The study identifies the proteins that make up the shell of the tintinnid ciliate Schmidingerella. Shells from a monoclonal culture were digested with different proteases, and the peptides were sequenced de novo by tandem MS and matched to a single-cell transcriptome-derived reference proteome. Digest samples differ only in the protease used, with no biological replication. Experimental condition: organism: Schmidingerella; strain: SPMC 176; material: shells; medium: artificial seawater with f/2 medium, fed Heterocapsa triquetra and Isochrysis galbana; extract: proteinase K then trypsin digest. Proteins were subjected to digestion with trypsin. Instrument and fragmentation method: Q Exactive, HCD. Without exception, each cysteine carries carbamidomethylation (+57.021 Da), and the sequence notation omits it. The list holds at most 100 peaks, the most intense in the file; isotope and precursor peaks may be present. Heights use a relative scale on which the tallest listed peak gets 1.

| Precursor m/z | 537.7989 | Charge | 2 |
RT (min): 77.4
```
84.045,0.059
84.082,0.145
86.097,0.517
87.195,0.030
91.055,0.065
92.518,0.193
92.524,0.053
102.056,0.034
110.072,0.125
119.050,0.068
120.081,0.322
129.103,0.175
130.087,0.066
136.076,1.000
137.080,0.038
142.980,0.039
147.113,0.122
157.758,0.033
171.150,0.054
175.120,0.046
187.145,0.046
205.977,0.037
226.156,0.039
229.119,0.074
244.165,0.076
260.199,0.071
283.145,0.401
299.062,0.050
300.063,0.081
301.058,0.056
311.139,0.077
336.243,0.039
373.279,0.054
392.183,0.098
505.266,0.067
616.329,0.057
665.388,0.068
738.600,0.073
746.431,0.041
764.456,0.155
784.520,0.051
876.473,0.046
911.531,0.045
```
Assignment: YFVEYLIK
How sure: almost certain
Mods: none
Chemical formula: C55H79N9O13
Calculated mass: 1073.5797 Da
Mass error: +3.3 ppm
Matched intensity: 72%
Cleavages seen: 6 of 7
Neutral mass: 1073.583 Da
Cleavage: one end was not made by the enzyme
Fragment ions: 84.045 = E-H2O immonium, 84.082 = K-NH3 immonium, 86.097 = L/I immonium, 102.056 = E immonium, 120.081 = F immonium, 129.103 = y1-H2O, 130.087 = y1-NH3, 136.076 = Y immonium, 137.080 = Y immonium M+1, 147.113 = y1, 229.119 = int. VE, 260.199 = y2, 283.145 = a2, 311.139 = b2, 373.279 = y3, 392.183 = int. VEY, 505.266 = int. VEYL, 665.388 = y5, 764.456 = y6, 911.531 = y7